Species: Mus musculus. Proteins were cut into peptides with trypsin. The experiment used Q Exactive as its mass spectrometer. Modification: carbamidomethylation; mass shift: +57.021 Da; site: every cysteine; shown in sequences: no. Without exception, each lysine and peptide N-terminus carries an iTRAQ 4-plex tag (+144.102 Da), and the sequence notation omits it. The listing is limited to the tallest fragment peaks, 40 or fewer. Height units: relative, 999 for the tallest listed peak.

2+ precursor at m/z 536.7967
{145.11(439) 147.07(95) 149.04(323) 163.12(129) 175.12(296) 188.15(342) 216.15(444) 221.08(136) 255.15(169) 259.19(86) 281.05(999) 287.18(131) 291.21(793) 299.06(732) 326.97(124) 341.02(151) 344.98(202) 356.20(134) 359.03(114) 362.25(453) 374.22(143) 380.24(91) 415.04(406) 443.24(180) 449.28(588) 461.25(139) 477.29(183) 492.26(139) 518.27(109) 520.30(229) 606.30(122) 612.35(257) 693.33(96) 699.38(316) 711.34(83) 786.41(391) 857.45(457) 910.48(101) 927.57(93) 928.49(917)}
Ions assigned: intact tag = 145.11, a1 = 188.15, b1 = 216.15, a2 = 259.19, b2 = 287.18, y1 = 291.21, b3-H2O = 356.20, y2 = 362.25, b3 = 374.22, b4-H2O = 443.24, y3 = 449.28, b4 = 461.25, b5-H2O = 606.30, y4 = 612.35, b6-H2O = 693.33, y5 = 699.38, b6 = 711.34, y6 = 786.41, y7 = 857.45
Top candidate: AASSYSAK
Chance of being right: 0.99
PTMs: only the fixed ones | Molecular formula: C41[13C]6H77N11[15N]2O15 | Calculated mass: 1071.5804 Da | Precursor error: -1.5 ppm | Intensity explained: 49% | Bond coverage: 7 of 7 | From protein: Valine--tRNA ligase (Vars1, Q9Z1Q9) | Protein positions: 1222-1229